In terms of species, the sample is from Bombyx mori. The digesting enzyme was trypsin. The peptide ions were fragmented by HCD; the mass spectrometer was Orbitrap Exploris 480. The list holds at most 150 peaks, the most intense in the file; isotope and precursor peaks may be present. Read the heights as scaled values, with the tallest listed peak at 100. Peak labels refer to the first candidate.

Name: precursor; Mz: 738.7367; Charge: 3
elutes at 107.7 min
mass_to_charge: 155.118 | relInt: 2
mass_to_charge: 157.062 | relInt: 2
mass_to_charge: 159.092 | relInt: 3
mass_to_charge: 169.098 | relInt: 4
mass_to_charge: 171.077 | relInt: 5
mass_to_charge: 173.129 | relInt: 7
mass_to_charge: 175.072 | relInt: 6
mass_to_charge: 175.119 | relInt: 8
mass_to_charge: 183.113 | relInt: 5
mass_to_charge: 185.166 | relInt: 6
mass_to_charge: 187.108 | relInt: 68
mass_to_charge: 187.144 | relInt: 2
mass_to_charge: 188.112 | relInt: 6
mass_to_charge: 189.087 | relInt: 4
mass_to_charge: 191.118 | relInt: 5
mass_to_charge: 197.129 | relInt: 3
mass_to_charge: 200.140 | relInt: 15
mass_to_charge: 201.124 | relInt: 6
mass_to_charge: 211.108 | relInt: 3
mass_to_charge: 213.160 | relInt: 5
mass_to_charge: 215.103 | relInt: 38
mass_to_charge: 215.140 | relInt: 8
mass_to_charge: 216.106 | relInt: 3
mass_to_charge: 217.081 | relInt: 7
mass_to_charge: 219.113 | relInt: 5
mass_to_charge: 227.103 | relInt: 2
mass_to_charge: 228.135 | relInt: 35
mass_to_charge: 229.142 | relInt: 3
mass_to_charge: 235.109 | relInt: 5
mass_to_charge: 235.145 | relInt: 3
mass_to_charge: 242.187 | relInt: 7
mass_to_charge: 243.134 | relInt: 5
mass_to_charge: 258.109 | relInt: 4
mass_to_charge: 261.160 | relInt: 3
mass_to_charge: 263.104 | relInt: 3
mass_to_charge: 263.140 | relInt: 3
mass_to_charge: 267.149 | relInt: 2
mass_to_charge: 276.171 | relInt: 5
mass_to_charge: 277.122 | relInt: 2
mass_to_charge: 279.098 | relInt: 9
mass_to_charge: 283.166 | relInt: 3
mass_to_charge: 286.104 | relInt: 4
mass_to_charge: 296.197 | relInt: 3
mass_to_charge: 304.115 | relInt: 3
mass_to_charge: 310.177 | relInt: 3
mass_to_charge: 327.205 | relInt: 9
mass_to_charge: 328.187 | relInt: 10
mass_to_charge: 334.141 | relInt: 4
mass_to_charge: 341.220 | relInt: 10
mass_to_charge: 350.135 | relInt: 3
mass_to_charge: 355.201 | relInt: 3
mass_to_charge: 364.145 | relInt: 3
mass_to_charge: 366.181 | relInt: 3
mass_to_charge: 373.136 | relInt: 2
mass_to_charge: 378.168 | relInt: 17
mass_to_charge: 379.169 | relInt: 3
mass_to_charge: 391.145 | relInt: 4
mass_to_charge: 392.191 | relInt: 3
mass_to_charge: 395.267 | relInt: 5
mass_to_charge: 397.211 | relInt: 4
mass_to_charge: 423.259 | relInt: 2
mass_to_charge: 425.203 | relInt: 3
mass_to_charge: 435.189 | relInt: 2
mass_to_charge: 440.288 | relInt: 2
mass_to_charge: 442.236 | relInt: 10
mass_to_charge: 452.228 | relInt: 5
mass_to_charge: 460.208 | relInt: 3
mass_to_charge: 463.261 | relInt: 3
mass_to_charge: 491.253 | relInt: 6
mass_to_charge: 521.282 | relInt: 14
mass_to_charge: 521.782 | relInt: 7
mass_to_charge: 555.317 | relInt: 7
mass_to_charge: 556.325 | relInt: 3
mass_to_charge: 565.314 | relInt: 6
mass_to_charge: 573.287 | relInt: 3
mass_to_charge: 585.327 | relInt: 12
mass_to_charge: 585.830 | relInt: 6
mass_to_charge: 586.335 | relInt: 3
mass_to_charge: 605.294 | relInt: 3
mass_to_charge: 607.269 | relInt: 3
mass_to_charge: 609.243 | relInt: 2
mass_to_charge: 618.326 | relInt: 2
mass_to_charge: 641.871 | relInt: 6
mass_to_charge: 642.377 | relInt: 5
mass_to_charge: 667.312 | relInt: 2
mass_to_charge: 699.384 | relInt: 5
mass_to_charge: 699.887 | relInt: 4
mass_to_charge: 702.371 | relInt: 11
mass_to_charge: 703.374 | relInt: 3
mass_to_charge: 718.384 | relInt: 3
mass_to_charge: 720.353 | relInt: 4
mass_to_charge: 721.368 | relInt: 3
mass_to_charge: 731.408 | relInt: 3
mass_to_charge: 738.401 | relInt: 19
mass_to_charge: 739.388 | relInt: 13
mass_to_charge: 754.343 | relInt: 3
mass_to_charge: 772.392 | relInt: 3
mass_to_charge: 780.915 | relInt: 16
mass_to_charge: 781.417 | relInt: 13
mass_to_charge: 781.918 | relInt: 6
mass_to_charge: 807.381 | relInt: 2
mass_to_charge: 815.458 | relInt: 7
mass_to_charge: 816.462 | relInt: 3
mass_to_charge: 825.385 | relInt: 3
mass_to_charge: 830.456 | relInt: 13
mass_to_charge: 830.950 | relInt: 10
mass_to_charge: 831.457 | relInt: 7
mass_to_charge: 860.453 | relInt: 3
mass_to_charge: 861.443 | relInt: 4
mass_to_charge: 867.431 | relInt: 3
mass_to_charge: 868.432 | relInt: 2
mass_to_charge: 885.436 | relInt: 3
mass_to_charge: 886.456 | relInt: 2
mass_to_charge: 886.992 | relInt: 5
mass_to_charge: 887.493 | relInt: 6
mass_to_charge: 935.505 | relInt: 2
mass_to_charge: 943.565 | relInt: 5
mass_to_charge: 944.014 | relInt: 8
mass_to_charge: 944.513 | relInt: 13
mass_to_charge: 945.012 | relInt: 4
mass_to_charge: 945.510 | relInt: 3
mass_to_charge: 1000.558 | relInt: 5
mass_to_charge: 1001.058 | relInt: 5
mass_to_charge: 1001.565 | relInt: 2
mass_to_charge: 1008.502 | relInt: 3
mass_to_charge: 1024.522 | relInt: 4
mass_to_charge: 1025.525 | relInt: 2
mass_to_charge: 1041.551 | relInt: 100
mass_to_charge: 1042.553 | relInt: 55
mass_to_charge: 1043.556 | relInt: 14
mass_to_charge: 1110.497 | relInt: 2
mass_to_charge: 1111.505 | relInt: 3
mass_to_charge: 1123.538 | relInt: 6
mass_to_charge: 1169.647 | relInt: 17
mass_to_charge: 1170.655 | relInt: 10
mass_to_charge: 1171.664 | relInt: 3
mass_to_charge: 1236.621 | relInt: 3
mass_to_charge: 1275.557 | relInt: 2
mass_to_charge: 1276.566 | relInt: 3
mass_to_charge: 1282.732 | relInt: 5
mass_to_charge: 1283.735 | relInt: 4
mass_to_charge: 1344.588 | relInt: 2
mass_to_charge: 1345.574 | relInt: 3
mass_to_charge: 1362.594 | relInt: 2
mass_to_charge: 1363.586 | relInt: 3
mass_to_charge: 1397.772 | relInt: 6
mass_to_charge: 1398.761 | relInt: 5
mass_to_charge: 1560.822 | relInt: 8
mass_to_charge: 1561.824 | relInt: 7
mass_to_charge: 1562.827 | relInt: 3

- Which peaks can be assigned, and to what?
  175.119 y1+ +R; 452.228 y3+ +NY; 565.314 y4+ +I; 702.371 y5+ +H; 815.458 y6+ +L; 1041.551 y8+ +PE; 521.282 y8++; 1169.647 y9+ +K; 585.327 y9++; 1282.732 y10+ +I; 641.871 y10++; 1397.772 y11+ +D; 699.384 y11++; 1560.822 y12+ +Y; 780.915 y12++; 830.456 y13++ +V; 886.992 y14++ +L; 944.014 y15++ +N; 1000.558 y16++ +L; 215.103 b2+ +DV; 328.187 b3+ +L; 442.236 b4+ +N; 555.317 b5+ +L; 1024.522 y8-NH3+; 935.505 y15-NH3++; 310.177 b3-H2O+; 425.203 b4-NH3+; 187.108 a2+; 185.166 int(VL-CO); 200.140 int(LN-CO); 213.160 int(VL); 215.140 int(EL-CO); 227.103 int(PE); 228.135 int(LN); 235.145 int(VY-CO); 242.187 int(IK); 243.134 int(EL); 263.140 int(VY); 279.098 int(YD); 327.205 int(VLN); 341.220 int(LNL); 355.201 int(KPE); 378.168 int(VYD); 440.288 int(VLNL); 491.253 int(LVYD); 188.112 a2+ iso1; 216.106 b2+ iso1; 379.169 int(VYD) iso1; 521.782 y8++ iso1; 556.325 b5+ iso1; 585.830 y9++ iso1; 586.335 y9++ iso2; 642.377 y10++ iso1; 699.887 y11++ iso1; 703.374 y5+ iso1; 781.417 y12++ iso1; 781.918 y12++ iso2; 816.462 y6+ iso1; 830.950 y13++ iso1; 831.457 y13++ iso2; 887.493 y14++ iso1; 944.513 y15++ iso1; 945.012 y15++ iso2; 945.510 y15++ iso3; 1001.058 y16++ iso1; 1001.565 y16++ iso2; 1025.525 y8-NH3+ iso1; 1042.553 y8+ iso1; 1043.556 y8+ iso2; 1170.655 y9+ iso1; 1171.664 y9+ iso2; 1283.735 y10+ iso1; 1561.824 y12+ iso1; 1562.827 y12+ iso2

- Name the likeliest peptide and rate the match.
  DVLNLVYDIKPELHINYR 99%